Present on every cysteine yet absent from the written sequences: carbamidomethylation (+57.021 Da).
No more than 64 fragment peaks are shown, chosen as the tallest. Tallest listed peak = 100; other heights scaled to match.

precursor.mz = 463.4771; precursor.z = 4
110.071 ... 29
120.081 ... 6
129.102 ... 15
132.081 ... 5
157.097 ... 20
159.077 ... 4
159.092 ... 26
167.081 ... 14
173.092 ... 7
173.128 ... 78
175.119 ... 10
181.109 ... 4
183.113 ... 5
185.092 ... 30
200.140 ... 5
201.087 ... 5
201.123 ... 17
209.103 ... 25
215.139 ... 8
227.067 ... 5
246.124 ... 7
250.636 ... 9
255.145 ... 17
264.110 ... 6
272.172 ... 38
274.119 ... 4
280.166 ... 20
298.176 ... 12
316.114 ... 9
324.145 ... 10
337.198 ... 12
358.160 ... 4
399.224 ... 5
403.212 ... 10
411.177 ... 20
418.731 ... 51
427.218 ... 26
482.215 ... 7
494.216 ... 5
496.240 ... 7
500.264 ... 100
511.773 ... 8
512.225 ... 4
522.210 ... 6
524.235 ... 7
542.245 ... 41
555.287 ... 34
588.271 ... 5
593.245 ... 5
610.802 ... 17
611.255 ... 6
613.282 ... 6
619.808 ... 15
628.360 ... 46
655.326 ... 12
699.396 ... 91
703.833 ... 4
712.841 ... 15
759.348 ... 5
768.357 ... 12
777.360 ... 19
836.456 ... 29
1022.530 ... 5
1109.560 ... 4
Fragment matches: y_1 +R 175.119; y_2 +P 272.172; y_3 +M 403.212; y_4 +P 500.264; y_4++ 250.636; y_5 +K 628.360; y_6 +A 699.396; y_7 +H 836.456; y_7++ 418.731; y_8 +W 1022.530; y_8++ 511.773; y_9 +S 1109.560; y_9++ 555.287; y_10++ +E 619.808; y_11++ +A 655.326; y_12++ +D 712.841; y_13++ +E 777.360; b_2 +PS 185.092; b_3 +I 298.176; b_4 +E 427.218; b_5 +D 542.245; b_6 +A 613.282; y_2-NH3 255.145; y_10-H2O++ 610.802; y_12-H2O++ 703.833; y_13-H2O++ 768.357; b_2-H2O 167.081; b_3-H2O 280.166; b_5-H2O 524.235; a_2 157.097; a_4 399.224; internal AE-CO 173.092; internal SI-CO 173.128; internal HA-CO 181.109; internal SI-H2O 183.113; internal AK 200.140; internal AE 201.087; internal SI 201.123; internal HA 209.103; internal SW-CO 246.124; internal SW 274.119; internal EDA 316.114; internal WH 324.145; internal HAK 337.198; internal IED 358.160; internal SWH 411.177; internal SWHA 482.215; imm. H 110.071; imm. W 159.092
First choice: PSIEDAESWHAKPMPR, probability 0.99
Mods: none | Elemental formula: C81H123N23O25S | Mass error: +0.6 ppm | From protein: Transketolase-like protein 1 (TKTL1, P51854) | Position in protein: 223-238 | Observed mass: 1849.879 Da | Order not fixed by the main ion series: P1-S2

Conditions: Material from Homo sapiens was analysed. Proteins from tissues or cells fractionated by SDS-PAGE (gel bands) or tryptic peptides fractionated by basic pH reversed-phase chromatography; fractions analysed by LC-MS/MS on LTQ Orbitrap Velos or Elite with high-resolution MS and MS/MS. Experimental condition: clinical group: histologically normal; time: adult; material: testis; extract: basic reversed-phase peptide fractionation; method: basic reversed-phase fractionation, LTQ Orbitrap Elite; fraction: 05. Fragmentation technique: HCD.